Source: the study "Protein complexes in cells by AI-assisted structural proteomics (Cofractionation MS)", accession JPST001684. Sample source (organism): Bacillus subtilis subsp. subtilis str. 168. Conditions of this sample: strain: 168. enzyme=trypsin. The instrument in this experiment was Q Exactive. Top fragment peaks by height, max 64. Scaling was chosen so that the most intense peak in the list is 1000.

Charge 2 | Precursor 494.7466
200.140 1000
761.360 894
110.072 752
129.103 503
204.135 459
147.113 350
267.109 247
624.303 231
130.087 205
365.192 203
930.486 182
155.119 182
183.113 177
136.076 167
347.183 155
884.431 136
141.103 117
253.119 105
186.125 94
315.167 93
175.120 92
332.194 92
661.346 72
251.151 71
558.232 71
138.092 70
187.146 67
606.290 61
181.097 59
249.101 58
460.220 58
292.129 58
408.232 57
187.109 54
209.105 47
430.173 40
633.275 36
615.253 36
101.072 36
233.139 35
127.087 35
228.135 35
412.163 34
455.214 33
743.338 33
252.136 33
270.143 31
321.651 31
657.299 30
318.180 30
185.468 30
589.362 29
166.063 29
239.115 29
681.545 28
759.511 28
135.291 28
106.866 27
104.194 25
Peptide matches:
1) NIHEYQGK, firm, 99%
PTMs: none; Elemental formula: C43H65N13O14; Monoisotopic mass: 987.4774 Da; Protein: Succinate--CoA ligase [ADP-forming] subunit beta (sucC, P80886); Order not fixed by the main ion series: N1-I2, E4-Y5
Peak assignments: immonium Q at 101.072; immonium H at 110.072; y1-H2O at 129.103; y1-NH3 at 130.087; immonium Y at 136.076; y1 at 147.113; y2-H2O at 186.125; y2-NH3 at 187.109; a2 at 200.140; y2 at 204.135; b2 at 228.135; int HE-CO at 239.115; int HE-H2O at 249.101; int IH at 251.151; int HE at 267.109; int YQ at 292.129; y3-NH3 at 315.167; y3 at 332.194; b3-H2O at 347.183; b3 at 365.192; int HEY-H2O at 412.163; int HEY at 430.173; int HEYQ at 558.232; y5-H2O at 606.290; y5 at 624.303; b5 at 657.299; y6 at 761.360